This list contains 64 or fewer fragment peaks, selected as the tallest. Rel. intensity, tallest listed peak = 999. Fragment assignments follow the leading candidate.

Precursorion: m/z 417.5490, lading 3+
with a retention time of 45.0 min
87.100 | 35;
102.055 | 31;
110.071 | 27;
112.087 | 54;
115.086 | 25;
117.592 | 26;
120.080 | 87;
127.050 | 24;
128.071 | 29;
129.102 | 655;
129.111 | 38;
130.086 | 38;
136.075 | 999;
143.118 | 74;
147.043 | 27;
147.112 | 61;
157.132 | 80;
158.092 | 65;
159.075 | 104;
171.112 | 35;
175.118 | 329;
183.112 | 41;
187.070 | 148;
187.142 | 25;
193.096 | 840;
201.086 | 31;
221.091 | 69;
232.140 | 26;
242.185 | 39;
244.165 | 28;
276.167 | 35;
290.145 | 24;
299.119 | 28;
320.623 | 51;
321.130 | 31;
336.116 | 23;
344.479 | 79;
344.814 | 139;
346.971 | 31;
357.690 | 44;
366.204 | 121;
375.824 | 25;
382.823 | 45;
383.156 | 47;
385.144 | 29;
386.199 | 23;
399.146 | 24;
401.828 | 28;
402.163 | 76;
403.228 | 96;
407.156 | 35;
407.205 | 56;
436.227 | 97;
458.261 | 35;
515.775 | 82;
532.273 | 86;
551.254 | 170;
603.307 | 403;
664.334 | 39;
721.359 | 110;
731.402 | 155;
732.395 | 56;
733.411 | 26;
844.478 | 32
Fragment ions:
immonium E 102.055
immonium R-17 112.087
immonium R 129.111
immonium Y 136.075
y1-17 158.092
int(DA-28) 159.075
y1 175.118
int(DA) 187.070
a2 193.096
int(AE) 201.086
b2 221.091
int(LK) 242.185
y2 290.145
b3 336.116
y6-17^2+ 357.690
y6^2+ 366.204
y3-17 386.199
y3 403.228
b4 407.156
y8^2+ 458.261
y9^2+ 515.775
y4 532.273
y5 603.307
y6 731.402
y7 844.478
Top hit: GYDALKAELDR
How sure: 0.99
Chemical formula: C54H87N15O19 | Theoretical neutral mass: 1249.6303 Da | Intensity explained: 60% | Cleavages seen: 9 of 10 | Source protein: Transcription elongation factor GreA (greA, A0A0K2GFI0) | Order taken from the database: G1-Y2

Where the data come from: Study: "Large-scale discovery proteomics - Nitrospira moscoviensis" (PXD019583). The sample was prepared from Nitrospira moscoviensis. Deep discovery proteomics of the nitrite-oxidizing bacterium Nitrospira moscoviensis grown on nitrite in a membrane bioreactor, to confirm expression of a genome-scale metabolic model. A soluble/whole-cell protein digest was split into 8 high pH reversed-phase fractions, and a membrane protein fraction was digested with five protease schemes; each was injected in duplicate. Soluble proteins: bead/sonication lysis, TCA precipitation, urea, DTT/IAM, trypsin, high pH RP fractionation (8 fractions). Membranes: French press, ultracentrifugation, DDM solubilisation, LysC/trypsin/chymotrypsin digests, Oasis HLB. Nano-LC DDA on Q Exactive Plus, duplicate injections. Digestion protease: trypsin.